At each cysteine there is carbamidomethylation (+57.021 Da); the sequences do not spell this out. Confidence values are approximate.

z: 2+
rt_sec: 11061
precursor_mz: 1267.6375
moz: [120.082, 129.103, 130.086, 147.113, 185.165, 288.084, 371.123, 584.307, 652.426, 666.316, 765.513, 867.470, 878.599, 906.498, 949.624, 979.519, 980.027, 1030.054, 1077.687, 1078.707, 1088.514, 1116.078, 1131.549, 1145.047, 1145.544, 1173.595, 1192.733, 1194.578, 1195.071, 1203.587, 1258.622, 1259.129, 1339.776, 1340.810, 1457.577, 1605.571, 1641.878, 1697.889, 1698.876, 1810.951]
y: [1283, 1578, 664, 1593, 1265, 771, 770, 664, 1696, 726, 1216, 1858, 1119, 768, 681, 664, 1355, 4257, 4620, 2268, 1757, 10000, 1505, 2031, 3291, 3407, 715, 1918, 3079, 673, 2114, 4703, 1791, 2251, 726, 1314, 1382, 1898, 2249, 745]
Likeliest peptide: STN[Deamidated]GDTFLGGEDFDQALLRHIVK, near certain, 99%
Modifications: deamidation on N3
Formula: C111H172N30O38
Monoisotopic mass: 2533.2449 Da
Backbone bonds with an ion: 16 of 22
Source protein: Stress-70 protein, mitochondrial (HSPA9, P38646)
Position in protein: 266-288
Species: Homo sapiens
Neutral mass: 2533.260 Da
Explained peaks: [(120.08, "F immonium"), (129.10, "y1-H2O"), (130.09, "y1-NH3"), (147.11, "y1"), (288.08, "internal-N[Deamidated]GD"), (652.43, "y5"), (765.51, "y6"), (878.60, "y7"), (949.62, "y8"), (979.52, "y17^2"), (980.03, "y17^2 13C"), (1030.05, "y18^2"), (1077.69, "y9"), (1088.51, "b20^2"), (1116.08, "y20^2"), (1145.05, "b21^2"), (1145.54, "b21^2 13C"), (1173.60, "y21^2"), (1192.73, "y10"), (1194.58, "b22^2"), (1195.07, "b22^2 13C"), (1258.62, "p-H2O^2"), (1259.13, "p-NH3^2"), (1339.78, "y11"), (1457.58, "b14"), (1697.89, "y15"), (1810.95, "y16")]

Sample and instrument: The sample originates from Homo sapiens. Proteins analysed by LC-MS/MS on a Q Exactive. The sample: method: Q Exactive, LC-MS/MS. The proteins were cleaved with trypsin. Fragmentation by HCD.